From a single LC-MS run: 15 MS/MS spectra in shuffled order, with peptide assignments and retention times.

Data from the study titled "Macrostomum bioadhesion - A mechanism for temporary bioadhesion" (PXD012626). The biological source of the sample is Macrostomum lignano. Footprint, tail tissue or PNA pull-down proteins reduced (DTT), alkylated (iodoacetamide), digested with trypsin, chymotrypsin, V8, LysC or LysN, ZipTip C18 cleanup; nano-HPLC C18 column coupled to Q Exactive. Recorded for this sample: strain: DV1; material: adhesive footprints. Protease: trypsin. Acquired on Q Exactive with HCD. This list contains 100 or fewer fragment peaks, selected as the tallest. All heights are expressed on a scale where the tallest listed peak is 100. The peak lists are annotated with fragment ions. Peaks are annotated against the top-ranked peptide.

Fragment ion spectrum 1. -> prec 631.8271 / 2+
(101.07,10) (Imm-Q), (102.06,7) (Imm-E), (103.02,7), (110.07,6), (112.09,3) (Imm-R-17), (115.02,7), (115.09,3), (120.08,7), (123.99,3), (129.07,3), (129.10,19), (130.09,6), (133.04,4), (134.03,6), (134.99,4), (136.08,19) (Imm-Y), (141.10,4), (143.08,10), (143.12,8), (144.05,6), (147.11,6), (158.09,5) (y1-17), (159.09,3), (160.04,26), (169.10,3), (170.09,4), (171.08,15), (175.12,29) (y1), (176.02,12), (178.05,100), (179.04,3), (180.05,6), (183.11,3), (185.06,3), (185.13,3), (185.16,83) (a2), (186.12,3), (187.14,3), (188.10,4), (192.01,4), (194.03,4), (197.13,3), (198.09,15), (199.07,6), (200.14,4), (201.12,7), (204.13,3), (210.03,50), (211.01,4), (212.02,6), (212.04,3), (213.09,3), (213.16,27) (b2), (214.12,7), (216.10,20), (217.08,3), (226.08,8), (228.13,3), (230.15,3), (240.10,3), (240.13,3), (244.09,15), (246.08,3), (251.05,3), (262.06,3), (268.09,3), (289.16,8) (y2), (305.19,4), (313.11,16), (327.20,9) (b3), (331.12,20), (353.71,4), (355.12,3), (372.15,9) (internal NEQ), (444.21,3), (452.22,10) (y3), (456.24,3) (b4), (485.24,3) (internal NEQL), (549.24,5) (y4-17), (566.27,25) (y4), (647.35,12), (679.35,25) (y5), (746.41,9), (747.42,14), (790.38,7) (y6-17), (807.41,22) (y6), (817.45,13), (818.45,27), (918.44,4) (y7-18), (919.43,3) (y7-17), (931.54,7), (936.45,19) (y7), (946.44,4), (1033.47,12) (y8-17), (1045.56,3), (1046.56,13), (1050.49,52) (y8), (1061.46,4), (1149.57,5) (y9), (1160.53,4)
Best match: LVNEQLNYNR (high, 99%)
Eluted at 26.1 min

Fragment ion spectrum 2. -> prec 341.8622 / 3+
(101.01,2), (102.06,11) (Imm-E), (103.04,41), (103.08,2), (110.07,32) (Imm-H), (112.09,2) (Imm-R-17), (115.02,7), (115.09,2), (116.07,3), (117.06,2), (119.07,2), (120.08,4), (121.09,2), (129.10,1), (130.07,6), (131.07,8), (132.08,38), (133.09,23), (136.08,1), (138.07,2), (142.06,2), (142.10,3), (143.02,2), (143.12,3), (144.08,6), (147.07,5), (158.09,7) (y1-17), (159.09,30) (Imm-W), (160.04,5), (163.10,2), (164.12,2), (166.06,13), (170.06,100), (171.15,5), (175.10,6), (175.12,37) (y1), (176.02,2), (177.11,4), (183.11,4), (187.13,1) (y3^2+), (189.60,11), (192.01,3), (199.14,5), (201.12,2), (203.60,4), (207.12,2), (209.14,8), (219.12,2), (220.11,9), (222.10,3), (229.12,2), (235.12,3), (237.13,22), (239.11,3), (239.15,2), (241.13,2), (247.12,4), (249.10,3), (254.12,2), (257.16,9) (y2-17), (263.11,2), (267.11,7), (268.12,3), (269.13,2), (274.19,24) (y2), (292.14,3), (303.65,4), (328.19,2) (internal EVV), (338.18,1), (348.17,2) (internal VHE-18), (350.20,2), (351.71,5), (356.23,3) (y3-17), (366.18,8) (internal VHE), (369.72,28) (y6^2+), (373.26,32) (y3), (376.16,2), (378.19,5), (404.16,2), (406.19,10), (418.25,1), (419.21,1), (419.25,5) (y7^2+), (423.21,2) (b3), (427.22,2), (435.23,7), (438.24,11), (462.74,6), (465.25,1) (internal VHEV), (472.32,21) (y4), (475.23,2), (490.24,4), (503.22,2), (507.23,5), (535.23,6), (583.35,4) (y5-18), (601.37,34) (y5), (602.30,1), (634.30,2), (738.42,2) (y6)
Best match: WVHEVVVR (high, 99%)
Eluted at 26.3 min

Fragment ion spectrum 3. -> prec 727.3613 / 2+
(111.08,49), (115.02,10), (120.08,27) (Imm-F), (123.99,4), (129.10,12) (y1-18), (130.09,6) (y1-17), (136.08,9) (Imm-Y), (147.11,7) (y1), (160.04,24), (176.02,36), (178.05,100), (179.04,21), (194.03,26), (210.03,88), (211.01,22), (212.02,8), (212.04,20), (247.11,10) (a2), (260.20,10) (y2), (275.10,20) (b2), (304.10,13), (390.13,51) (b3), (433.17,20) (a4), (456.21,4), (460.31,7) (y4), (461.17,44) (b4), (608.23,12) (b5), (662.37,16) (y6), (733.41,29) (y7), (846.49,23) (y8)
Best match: [-17.0265]-QYDAFLASDSIIK (high, 99%)
Eluted at 46.0 min

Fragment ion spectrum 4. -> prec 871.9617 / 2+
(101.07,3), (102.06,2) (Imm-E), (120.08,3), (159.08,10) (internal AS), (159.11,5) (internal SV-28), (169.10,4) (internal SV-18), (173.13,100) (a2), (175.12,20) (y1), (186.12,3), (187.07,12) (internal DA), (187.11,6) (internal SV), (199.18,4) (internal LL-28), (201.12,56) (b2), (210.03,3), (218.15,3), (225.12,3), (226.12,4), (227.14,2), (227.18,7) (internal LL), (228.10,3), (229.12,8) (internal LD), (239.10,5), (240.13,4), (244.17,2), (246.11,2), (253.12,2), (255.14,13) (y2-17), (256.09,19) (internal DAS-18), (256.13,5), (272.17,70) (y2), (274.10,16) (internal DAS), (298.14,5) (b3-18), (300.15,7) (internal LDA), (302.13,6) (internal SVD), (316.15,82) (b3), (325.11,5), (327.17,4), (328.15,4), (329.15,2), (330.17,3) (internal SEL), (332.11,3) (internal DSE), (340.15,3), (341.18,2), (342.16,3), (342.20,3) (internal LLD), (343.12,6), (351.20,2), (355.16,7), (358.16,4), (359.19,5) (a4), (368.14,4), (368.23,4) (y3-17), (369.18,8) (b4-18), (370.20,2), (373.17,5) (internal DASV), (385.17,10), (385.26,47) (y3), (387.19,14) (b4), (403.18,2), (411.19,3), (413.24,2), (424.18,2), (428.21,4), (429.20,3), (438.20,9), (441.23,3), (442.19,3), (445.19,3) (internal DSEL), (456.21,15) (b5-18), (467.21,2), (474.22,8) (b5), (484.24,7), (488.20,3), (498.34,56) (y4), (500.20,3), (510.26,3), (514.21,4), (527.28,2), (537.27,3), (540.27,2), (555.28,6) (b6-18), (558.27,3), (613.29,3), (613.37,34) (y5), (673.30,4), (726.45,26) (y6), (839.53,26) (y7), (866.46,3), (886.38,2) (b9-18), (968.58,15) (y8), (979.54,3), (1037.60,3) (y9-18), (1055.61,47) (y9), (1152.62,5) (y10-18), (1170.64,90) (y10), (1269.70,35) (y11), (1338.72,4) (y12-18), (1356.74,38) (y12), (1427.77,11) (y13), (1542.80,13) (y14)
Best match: SLDASVDSELLDILPR (high, 99%)
Eluted at 48.6 min

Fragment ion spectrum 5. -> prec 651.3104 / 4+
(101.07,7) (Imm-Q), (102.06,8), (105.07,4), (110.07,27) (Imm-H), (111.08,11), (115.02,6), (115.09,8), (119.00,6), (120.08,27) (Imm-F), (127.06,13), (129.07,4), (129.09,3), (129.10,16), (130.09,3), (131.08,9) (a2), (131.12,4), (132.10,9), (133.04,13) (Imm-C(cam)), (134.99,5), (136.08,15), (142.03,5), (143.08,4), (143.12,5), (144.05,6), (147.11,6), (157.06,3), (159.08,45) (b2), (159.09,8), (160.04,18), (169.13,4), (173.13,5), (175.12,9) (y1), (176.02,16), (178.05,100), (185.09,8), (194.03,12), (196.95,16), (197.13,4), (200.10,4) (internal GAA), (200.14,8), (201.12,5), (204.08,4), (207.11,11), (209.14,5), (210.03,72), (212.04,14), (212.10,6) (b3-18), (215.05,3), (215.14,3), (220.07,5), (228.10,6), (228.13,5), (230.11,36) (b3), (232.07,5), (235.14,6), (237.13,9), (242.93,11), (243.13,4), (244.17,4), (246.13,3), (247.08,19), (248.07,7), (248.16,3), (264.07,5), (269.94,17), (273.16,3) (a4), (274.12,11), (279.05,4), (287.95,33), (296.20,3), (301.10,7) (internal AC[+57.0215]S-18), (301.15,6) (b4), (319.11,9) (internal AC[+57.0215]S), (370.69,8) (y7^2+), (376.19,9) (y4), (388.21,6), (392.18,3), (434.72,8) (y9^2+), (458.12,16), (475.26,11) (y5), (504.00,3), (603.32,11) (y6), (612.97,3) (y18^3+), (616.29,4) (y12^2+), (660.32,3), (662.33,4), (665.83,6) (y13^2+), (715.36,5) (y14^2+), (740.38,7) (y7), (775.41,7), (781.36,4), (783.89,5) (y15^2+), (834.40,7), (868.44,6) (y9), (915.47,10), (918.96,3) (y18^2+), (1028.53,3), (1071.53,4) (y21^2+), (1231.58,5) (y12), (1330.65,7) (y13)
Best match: TGAAC[+57.0215]SAFGNVHVVTFDGAHQVGGSR (high, 99%)
Eluted at 33.9 min

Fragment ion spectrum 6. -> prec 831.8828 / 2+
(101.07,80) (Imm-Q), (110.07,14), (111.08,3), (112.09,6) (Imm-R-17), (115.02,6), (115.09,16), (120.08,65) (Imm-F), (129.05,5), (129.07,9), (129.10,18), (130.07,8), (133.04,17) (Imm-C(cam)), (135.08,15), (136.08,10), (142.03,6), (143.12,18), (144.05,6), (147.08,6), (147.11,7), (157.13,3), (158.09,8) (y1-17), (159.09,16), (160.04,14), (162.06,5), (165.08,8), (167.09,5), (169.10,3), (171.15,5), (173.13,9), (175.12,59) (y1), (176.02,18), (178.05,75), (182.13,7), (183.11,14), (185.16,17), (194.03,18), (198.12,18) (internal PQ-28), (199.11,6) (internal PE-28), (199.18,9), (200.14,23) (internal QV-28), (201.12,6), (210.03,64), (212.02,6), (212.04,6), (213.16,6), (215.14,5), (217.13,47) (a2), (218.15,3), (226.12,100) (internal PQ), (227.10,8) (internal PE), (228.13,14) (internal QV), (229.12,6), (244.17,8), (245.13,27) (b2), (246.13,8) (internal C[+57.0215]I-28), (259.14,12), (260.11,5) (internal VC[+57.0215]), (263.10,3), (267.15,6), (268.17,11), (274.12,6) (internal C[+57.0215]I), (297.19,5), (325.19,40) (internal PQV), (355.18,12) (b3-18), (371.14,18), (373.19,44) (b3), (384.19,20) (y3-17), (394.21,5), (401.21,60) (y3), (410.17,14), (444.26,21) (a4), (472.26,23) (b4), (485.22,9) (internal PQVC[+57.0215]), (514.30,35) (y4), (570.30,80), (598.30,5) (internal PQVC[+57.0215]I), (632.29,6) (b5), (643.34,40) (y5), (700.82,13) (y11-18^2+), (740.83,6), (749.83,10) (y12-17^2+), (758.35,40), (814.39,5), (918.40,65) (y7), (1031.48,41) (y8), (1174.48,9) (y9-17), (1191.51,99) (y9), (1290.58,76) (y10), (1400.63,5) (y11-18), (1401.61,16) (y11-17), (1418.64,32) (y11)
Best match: FPQVC[+57.0215]IC[+57.0215]DELPER (high, 99%)
Eluted at 38.2 min

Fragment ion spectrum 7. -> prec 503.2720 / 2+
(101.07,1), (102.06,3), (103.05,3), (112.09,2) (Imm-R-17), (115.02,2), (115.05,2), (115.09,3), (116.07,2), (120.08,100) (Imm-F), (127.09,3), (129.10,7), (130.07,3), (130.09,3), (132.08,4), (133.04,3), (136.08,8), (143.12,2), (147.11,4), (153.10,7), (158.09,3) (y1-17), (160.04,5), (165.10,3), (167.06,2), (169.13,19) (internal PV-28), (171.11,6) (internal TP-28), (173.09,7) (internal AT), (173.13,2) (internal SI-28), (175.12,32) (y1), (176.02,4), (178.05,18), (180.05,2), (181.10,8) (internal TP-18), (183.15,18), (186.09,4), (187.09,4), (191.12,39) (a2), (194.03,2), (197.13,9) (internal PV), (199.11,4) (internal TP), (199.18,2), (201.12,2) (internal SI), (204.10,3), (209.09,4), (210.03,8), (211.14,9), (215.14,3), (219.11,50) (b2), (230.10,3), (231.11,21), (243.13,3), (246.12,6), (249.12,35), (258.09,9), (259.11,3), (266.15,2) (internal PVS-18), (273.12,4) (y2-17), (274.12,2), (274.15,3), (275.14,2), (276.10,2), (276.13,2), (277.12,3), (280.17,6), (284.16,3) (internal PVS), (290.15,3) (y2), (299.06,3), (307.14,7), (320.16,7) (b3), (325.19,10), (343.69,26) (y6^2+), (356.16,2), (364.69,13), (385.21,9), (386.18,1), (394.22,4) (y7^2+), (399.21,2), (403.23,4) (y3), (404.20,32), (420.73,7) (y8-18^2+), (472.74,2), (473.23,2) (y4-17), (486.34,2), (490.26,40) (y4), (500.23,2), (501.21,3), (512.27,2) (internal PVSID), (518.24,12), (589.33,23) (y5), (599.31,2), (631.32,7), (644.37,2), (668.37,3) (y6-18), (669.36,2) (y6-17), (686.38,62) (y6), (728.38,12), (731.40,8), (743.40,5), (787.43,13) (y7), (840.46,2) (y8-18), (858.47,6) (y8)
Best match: FATPVSIDR (high, 99%)
Eluted at 30.6 min

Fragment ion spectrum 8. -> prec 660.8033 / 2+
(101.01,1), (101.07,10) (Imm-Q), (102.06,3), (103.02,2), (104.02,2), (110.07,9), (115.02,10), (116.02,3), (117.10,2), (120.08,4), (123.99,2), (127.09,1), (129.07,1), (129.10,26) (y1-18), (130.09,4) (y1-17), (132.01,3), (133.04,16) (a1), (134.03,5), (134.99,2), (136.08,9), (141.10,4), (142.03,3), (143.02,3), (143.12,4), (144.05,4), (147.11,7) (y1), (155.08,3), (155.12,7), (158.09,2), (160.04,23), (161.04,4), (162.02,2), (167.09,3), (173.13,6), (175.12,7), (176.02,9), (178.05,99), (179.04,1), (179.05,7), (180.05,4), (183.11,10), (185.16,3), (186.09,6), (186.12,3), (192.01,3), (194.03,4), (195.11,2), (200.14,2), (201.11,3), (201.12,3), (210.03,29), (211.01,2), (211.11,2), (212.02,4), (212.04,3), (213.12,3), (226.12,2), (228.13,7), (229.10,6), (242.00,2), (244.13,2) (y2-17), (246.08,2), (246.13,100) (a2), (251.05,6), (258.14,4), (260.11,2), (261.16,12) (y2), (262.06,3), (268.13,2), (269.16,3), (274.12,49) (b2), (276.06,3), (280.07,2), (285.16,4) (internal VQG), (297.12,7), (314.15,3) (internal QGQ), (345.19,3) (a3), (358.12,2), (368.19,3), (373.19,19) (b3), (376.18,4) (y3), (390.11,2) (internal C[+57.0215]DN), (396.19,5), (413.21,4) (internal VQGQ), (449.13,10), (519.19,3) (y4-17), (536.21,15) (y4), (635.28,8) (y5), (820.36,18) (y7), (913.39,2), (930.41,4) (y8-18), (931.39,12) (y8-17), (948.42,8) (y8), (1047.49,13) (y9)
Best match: C[+57.0215]LVQGQVC[+57.0215]DNK (high, 99%)
Eluted at 22.8 min

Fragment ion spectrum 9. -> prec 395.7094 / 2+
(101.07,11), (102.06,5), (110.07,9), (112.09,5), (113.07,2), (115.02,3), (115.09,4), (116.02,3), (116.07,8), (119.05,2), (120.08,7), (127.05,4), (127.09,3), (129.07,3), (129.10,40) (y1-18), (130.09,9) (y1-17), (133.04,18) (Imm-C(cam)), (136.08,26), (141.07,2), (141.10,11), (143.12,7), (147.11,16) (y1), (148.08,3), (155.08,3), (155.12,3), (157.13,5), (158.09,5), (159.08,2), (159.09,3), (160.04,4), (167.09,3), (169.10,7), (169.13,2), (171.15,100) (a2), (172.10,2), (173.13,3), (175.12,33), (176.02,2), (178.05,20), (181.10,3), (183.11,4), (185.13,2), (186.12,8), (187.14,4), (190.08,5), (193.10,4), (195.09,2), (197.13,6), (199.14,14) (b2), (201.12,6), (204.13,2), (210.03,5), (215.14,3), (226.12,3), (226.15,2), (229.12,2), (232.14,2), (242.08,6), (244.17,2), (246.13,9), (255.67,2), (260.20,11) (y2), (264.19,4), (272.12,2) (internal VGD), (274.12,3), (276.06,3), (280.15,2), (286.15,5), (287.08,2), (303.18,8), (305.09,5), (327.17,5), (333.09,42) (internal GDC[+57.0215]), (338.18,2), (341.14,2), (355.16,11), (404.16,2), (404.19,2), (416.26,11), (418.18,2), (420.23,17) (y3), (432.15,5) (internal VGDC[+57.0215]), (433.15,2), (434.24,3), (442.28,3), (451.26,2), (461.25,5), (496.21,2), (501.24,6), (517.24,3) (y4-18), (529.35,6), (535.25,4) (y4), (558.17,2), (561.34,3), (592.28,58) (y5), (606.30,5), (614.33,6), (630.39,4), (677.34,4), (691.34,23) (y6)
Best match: VVGDC[+57.0215]IK (high, 99%)
Eluted at 20.1 min

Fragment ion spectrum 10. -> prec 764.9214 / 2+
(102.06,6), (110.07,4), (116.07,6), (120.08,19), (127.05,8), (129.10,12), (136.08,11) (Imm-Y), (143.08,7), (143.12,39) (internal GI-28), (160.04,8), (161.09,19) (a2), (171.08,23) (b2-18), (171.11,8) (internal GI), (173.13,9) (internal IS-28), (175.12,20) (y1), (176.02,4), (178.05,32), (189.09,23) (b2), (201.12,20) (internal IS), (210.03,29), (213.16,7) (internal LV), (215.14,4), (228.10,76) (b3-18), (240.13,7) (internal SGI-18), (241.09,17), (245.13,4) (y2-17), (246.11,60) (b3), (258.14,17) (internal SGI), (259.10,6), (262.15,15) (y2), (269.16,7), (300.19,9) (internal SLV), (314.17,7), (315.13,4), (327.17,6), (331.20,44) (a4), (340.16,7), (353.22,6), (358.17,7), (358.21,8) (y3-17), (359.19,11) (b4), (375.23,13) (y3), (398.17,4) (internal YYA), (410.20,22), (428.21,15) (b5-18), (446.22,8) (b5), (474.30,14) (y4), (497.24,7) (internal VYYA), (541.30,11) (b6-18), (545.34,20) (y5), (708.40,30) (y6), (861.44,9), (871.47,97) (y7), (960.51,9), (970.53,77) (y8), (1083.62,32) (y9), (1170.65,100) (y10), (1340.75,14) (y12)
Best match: TSGISLVYYAVLSR (high, 99%)
Eluted at 46.4 min

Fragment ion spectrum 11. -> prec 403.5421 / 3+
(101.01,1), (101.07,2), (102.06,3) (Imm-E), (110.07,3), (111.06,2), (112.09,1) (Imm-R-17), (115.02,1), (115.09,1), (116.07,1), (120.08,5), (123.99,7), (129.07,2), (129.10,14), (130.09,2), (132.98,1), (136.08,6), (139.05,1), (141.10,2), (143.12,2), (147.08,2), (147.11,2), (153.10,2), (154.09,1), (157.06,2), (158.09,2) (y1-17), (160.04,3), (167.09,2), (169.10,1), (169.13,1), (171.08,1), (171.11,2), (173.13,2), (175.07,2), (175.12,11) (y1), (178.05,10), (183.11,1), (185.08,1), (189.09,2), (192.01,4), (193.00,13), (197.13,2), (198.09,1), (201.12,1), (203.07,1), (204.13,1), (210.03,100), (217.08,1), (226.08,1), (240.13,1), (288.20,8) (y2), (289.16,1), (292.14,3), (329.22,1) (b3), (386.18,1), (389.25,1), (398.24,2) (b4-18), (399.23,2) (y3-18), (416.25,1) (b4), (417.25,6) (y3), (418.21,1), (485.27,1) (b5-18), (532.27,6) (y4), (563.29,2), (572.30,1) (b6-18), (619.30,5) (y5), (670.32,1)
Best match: KLSSSSSDELR (high, 99%)
Eluted at 18.4 min

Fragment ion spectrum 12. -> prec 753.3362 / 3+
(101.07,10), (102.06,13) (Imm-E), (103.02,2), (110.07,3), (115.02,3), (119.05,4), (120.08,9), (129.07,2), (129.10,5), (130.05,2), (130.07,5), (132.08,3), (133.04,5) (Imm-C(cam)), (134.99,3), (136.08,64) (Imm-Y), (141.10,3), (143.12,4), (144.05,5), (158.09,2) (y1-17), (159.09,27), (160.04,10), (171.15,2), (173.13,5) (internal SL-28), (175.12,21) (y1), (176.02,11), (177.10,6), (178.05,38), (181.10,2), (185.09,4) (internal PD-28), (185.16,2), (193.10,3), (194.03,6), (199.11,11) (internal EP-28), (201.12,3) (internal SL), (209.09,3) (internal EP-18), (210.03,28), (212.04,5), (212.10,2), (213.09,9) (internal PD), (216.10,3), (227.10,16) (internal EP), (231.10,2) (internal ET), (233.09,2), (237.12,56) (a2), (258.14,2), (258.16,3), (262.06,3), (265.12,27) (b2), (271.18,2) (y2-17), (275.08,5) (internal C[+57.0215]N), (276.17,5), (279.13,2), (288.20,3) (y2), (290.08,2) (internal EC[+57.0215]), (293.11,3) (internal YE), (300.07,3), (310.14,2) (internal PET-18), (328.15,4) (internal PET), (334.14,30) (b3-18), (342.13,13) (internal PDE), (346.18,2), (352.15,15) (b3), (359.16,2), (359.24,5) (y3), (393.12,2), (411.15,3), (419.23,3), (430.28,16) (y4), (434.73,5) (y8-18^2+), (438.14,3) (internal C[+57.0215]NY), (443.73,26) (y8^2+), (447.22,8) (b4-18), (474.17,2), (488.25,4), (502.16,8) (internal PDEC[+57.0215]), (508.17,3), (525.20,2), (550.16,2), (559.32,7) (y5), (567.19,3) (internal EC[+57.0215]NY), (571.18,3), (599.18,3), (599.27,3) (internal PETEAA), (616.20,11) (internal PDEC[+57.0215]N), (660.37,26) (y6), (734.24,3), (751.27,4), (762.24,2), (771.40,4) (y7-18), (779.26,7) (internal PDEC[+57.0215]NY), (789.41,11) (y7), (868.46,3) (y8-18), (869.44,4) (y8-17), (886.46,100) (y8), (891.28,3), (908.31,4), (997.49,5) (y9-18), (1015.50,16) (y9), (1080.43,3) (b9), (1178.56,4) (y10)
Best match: TYSLPDEC[+57.0215]NYEPETEAAIR (high, 99%)
Eluted at 35.2 min

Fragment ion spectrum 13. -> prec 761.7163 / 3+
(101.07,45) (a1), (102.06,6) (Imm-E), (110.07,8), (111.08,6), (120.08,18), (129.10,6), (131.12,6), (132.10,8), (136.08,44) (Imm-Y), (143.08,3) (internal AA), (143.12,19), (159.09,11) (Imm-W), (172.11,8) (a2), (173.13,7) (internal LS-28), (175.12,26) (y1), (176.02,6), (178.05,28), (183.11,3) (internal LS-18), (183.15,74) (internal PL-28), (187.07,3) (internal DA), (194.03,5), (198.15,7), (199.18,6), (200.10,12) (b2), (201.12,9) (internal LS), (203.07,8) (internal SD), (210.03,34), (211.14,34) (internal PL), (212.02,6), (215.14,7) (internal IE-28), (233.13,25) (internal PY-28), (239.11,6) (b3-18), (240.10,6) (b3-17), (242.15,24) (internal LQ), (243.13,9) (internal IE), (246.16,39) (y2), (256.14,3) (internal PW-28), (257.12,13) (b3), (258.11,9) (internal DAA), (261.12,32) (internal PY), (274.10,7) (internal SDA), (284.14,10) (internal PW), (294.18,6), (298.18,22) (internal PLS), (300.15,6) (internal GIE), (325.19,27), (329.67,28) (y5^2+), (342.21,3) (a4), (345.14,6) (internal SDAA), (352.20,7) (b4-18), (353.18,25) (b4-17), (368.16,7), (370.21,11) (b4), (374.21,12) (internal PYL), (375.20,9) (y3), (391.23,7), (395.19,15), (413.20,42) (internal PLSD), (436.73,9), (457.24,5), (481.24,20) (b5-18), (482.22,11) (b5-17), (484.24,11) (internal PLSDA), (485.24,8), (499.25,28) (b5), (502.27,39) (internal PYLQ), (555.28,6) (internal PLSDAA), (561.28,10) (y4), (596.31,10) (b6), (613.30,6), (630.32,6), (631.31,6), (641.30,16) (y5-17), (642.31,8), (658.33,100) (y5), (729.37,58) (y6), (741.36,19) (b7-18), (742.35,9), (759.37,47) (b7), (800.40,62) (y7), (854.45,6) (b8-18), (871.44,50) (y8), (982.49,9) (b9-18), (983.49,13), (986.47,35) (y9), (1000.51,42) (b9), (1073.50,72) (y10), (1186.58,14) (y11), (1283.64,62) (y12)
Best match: QAGIEPYLQPLSDAAAPWEAR (high, 99%)
Eluted at 45.3 min

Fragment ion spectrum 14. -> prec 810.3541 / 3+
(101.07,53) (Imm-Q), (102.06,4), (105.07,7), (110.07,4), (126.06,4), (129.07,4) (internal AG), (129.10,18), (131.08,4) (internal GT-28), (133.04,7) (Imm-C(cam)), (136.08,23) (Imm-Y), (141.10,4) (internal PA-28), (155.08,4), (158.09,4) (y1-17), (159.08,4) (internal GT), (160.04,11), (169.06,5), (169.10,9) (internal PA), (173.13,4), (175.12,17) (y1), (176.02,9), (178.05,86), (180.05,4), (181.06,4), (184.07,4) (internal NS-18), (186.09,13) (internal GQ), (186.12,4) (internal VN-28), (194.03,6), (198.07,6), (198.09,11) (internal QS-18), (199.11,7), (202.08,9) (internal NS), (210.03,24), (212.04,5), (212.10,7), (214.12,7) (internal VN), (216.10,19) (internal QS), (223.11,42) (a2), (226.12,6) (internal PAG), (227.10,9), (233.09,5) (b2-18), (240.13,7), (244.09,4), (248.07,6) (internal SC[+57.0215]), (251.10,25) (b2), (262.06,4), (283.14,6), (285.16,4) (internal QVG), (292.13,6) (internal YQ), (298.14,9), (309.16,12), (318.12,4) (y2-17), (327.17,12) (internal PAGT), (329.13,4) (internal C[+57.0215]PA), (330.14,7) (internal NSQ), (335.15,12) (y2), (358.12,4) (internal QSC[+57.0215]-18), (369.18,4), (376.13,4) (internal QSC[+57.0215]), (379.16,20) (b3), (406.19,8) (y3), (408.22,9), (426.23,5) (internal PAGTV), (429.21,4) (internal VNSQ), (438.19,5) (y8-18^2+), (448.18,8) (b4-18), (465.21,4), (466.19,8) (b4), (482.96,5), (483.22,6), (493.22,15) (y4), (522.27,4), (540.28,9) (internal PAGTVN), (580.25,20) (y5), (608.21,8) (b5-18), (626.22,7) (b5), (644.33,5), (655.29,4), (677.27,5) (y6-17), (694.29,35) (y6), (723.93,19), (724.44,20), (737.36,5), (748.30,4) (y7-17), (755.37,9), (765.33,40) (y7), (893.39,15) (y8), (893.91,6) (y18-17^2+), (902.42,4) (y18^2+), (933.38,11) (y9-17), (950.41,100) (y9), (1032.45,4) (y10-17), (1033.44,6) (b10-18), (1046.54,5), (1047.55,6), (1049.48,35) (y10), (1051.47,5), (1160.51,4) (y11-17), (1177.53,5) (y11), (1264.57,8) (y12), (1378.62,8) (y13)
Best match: SYQSC[+57.0215]PAGTVNSQVGQANSSAC[+57.0215]R (high, 99%)
Eluted at 25.0 min

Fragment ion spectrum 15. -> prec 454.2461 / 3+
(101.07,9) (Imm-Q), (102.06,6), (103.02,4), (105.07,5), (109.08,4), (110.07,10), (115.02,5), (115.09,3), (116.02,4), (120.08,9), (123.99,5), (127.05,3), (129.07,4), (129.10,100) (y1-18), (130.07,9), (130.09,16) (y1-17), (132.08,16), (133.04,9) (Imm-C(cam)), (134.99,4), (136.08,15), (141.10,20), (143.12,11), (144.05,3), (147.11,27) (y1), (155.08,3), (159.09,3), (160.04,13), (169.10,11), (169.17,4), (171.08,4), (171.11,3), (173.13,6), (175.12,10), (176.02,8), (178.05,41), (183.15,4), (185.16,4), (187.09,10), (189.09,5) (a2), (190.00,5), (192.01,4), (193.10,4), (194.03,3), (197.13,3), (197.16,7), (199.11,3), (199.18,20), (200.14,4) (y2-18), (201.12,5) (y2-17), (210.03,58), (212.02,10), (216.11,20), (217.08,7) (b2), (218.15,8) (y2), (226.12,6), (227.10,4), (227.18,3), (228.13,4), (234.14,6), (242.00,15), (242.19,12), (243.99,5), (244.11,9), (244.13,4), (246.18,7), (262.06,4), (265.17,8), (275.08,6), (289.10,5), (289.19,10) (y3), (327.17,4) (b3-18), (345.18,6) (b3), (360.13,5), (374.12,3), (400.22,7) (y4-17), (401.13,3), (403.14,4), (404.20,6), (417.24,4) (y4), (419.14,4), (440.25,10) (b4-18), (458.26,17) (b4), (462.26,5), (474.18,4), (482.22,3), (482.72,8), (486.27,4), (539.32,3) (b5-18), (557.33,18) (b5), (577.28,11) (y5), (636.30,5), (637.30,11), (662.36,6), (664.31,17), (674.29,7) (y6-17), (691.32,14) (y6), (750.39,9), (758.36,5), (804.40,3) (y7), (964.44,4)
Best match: TDKLVINC[+57.0215]QAAK (high, 99%)
Eluted at 23.6 min